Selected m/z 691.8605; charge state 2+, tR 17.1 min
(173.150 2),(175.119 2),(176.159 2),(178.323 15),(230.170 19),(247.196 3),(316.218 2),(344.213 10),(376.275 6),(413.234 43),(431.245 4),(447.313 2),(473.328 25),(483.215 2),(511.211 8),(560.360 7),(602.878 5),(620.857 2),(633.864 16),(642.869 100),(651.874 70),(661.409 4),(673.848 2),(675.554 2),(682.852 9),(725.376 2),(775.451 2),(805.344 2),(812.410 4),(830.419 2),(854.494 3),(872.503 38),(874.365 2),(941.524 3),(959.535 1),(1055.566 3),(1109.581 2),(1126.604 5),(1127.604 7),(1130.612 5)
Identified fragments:
376.275,y1 +K(tmt)
473.328,y2 +P
560.360,y3 +S
661.409,y4 +T
775.451,y5 +N
872.503,y6 +P
344.213,b1 +(tmt)-N
511.211,b2 +S(ph)
854.494,y6-H2O
941.524,y7-H3PO4
413.234,b2-H3PO4
725.376,b5-H3PO4
805.344,b5-H2O
812.410,b6-H3PO4
316.218,a1
483.215,a2
642.869,p-H3PO4²⁺
682.852,p-H2O²⁺
230.170,cleaved tag
Candidates:
- (tmt)-NS(ph)PNTSPK(tmt) [firm]
Modified residues: a TMT 6/10/11-plex tag on the N-terminus, phosphorylation on S2 and a TMT 6/10/11-plex tag on K8
Chemical formula: C50[13C]8H98N13[15N]2O21P
Error: +4.1 ppm
Explained intensity: 65%
Bond coverage: 7 of 7
Protein: Calcium-activated potassium channel subunit alpha-1 (Kcnma1, Q08460)
Position in protein: 723-730
Protein's organism: Mus musculus
Measured neutral mass: 1381.706 Da

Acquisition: The sample derives from Mus musculus. Sample details: strain: C57BL/6J; material: quadriceps muscle; extract: TiO2 phosphopeptide enrichment (acetyl-lysine flow-through); sex: male; mixed groups: young, aged, aged + Corylin, pooled reference. Enzyme: trypsin. The experiment used Orbitrap Fusion Lumos as its mass spectrometer.